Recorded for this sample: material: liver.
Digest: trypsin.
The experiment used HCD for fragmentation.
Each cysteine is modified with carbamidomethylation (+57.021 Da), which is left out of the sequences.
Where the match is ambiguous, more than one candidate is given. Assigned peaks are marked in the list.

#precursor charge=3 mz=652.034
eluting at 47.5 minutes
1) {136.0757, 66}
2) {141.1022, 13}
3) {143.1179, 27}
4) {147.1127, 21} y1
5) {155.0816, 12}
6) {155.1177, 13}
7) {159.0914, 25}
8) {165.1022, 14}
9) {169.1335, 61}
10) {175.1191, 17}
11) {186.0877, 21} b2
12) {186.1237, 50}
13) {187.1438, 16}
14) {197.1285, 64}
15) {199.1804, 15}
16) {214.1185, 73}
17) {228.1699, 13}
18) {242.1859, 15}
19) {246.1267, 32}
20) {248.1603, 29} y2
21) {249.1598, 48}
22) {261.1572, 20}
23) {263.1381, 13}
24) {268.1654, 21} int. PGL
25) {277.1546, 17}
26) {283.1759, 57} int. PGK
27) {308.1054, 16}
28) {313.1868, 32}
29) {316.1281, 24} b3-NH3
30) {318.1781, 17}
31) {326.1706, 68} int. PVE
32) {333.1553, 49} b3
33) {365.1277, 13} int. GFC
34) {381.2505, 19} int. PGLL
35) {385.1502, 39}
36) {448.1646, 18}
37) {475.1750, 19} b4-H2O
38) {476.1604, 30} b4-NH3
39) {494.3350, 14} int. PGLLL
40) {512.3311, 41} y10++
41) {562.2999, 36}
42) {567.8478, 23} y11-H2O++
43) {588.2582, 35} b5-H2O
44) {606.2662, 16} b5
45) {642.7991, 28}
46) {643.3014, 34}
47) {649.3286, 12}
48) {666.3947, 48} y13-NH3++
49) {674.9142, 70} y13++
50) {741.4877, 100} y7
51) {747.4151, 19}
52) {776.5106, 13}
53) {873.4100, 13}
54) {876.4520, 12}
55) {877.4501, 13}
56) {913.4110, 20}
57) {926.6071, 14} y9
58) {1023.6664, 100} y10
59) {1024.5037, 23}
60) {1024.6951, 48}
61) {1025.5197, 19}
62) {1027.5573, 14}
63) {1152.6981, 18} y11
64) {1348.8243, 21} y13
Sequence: QGFCIPVEPGKPGLLLTK
How sure: very strong, 99%
Competing matches: -
PTMs: only the fixed ones; Molecular formula: C90H148N22O24S; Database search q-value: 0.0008; Stretches of unproven order: Q1-G2, C4-I5, P6-V7, G10-K11, P12-L16